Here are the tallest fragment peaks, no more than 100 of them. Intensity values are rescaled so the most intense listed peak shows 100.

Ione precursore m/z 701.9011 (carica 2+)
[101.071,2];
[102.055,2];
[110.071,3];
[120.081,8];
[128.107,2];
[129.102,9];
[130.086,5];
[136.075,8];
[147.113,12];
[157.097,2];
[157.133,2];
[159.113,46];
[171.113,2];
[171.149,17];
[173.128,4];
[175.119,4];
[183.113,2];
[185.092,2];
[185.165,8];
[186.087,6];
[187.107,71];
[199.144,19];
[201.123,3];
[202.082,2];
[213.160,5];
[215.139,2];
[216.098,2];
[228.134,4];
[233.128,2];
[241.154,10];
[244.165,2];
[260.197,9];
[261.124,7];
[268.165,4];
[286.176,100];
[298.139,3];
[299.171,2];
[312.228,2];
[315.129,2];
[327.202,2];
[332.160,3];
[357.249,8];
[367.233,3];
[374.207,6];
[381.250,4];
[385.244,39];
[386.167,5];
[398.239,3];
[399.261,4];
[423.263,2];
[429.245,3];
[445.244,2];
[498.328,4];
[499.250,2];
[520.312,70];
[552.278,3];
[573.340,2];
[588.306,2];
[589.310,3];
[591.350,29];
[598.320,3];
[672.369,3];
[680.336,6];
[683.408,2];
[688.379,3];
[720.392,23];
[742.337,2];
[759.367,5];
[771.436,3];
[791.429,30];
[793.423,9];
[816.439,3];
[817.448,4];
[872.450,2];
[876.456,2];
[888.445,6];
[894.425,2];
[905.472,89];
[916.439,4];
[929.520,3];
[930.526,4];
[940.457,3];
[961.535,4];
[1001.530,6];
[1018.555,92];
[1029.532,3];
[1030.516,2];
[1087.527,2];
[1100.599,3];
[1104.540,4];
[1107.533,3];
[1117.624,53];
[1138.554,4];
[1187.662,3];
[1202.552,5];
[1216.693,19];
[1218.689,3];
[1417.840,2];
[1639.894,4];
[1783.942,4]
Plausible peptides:
1) SVVVINAEAPYIK, probability 99%
Chemical formula: C65H107N15O19 | Explained intensity: 83% | Precursor neutral mass: 1401.788 Da | Residues whose order the peaks leave open: S1-V2
Fragment ions: {"102.055": "imm E", "129.102": "y1-H2O", "130.086": "y1-NH3", "136.075": "imm Y", "147.113": "y1", "159.113": "a2", "171.149": "internal-VV-CO", "185.165": "internal-VI-CO", "186.087": "internal-NA", "187.107": "b2", "199.144": "internal-VV", "213.160": "internal-VI", "228.134": "internal-IN", "233.128": "internal-PY-CO", "260.197": "y2", "261.124": "internal-PY", "268.165": "b3-H2O", "286.176": "b3", "298.139": "internal-EAP", "299.171": "internal-INA", "312.228": "internal-VVI", "315.129": "internal-NAE", "327.202": "internal-VIN", "332.160": "internal-APY", "357.249": "a4", "367.233": "b4-H2O", "374.207": "internal-PYI", "385.244": "b4", "386.167": "internal-NAEA", "398.239": "internal-VINA", "423.263": "y3", "445.244": "internal-APYI", "498.328": "b5", "520.312": "y4", "591.350": "y5", "683.408": "b7", "720.392": "y6", "791.429": "y7", "888.445": "y8-NH3", "905.472": "y8", "1001.530": "y9-NH3", "1018.555": "y9", "1100.599": "y10-NH3", "1117.624": "y10", "1216.693": "y11"}

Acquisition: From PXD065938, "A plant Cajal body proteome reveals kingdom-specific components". The sample material stems from Nicotiana benthamiana. Conditions of this sample: material: leaf nuclear fractions and isolated Cajal bodies; extract: fluorescence-activated sorted nuclei and particles, crosslink reversed; method: label-free, Orbitrap Exploris 480, top20 HCD; pooled peak list. The proteins underwent trypsin digestion. The software merged each recognised isotope cluster into one peak at charge 1.